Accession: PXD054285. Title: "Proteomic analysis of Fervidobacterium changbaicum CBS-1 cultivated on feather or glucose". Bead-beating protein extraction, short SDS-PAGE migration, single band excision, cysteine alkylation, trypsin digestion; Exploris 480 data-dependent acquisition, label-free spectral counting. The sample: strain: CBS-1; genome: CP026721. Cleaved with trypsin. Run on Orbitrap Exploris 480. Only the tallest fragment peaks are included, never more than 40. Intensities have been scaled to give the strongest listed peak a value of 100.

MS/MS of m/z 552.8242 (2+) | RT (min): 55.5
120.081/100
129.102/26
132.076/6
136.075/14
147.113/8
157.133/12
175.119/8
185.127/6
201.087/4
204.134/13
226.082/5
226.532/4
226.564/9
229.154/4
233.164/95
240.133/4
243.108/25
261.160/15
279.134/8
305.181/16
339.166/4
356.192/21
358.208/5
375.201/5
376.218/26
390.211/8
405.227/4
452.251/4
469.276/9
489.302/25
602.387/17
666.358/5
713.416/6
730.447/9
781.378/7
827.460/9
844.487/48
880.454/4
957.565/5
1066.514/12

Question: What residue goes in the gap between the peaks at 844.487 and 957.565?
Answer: gap=113.078; residue=leucine or isoleucine (L/I); residue mass=113.084

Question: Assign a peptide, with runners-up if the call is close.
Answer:
1. FINQIIATGK - 0.99

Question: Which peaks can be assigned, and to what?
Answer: 120.081 -> F immonium, 129.102 -> y1-H2O, 147.113 -> y1, 204.134 -> y2, 233.164 -> a2, 243.108 -> int. NQ, 261.160 -> b2, 305.181 -> y3, 356.192 -> int. INQ, 358.208 -> y4-H2O, 375.201 -> b3, 376.218 -> y4, 469.276 -> int. INQI, 489.302 -> y5, 602.387 -> y6, 713.416 -> y7-NH3, 730.447 -> y7, 827.460 -> y8-NH3, 844.487 -> y8, 957.565 -> y9
Likely also present: LAFEKGEVDIYSQR (3+), giving 175.119 -> y1, 185.127 -> b2, 390.211 -> y3, 666.358 -> y5, 781.378 -> y6, 880.454 -> y7, 1066.514 -> y9